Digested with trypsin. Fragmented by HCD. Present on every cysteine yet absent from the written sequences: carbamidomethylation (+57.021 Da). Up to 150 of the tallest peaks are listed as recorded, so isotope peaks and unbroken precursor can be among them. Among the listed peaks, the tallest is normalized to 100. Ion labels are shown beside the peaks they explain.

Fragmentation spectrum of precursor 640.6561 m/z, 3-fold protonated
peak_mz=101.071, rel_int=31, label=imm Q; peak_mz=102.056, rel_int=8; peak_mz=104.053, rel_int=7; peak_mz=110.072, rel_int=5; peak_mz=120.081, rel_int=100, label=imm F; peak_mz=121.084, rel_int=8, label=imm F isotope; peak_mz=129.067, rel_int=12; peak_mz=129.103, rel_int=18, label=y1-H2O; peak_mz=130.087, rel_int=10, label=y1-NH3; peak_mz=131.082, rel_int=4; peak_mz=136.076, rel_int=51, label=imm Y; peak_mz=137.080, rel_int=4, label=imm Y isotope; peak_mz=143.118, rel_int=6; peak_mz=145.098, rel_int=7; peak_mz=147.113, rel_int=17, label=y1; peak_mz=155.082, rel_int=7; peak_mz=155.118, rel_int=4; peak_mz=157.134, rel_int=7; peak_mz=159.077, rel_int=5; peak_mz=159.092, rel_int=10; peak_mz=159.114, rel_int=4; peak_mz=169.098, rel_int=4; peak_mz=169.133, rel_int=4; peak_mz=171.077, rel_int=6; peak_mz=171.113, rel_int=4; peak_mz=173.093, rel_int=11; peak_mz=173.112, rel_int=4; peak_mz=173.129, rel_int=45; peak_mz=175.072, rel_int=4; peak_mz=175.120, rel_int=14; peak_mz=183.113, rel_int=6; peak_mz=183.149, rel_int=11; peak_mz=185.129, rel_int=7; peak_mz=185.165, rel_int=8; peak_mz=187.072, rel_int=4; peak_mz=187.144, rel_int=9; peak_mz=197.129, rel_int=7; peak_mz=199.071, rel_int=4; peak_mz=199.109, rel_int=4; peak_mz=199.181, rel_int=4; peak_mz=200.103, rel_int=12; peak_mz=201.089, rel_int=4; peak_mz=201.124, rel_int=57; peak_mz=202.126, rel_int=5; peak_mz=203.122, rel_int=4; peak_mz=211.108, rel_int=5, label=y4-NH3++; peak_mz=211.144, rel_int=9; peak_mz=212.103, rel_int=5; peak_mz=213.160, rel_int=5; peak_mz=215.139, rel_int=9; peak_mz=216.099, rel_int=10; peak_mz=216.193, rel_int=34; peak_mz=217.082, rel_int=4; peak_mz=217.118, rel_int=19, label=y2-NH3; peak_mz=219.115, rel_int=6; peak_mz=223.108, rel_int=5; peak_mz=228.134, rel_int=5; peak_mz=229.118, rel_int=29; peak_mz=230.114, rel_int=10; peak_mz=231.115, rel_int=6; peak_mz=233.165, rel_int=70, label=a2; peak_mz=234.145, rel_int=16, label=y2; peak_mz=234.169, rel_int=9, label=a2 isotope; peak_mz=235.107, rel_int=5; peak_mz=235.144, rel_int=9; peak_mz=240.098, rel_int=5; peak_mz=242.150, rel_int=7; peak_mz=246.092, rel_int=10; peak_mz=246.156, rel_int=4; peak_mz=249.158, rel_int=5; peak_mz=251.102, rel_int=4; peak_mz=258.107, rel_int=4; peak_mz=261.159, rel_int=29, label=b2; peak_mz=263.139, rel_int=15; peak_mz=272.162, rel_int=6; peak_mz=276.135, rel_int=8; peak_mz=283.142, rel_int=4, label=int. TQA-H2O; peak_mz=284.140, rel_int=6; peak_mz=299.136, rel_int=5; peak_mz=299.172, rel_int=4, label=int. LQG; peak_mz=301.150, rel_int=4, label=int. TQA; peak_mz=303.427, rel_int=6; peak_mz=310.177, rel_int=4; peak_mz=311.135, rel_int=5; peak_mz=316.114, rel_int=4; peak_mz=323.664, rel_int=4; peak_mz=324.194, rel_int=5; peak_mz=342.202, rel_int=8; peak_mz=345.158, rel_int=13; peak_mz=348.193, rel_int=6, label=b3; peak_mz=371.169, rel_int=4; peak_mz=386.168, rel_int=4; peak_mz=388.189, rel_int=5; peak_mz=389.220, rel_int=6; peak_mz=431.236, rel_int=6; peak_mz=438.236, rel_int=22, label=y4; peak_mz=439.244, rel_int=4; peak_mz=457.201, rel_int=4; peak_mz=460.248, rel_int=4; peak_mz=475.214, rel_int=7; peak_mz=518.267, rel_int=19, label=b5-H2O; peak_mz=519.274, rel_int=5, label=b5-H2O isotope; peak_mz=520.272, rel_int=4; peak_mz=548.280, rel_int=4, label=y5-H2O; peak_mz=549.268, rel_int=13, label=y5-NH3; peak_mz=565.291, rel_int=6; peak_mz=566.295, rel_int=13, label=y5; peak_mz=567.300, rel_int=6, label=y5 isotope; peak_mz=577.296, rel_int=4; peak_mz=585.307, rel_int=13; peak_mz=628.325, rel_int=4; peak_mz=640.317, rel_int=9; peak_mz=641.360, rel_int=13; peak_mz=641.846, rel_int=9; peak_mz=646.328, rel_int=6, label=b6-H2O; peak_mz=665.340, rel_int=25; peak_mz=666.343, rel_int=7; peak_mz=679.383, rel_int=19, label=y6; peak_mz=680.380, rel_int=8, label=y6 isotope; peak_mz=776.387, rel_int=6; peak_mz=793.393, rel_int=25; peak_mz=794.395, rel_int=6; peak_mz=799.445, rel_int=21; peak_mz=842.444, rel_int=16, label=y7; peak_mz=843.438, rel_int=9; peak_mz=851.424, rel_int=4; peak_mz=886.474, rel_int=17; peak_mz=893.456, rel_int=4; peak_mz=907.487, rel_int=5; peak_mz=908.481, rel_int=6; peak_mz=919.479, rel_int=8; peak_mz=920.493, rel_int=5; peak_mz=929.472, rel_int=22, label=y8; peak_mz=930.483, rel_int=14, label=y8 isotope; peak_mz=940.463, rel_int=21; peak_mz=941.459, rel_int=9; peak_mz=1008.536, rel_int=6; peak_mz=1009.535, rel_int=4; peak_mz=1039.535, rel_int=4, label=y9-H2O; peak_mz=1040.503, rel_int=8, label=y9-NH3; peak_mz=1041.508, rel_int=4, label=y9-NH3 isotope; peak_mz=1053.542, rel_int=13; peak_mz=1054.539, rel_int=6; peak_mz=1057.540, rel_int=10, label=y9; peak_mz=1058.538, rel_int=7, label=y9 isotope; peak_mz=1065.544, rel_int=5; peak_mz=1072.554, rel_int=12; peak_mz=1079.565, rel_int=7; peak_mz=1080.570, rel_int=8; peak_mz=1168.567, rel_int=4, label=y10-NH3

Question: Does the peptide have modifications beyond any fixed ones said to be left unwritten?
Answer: No.

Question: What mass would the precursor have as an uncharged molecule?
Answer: Using (m/z − 1.00728) × 3, the mass is 1918.946 Da.

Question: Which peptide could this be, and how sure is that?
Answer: FLSSTQAQQSYLQGFSK, 99%

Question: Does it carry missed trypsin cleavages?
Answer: No, none.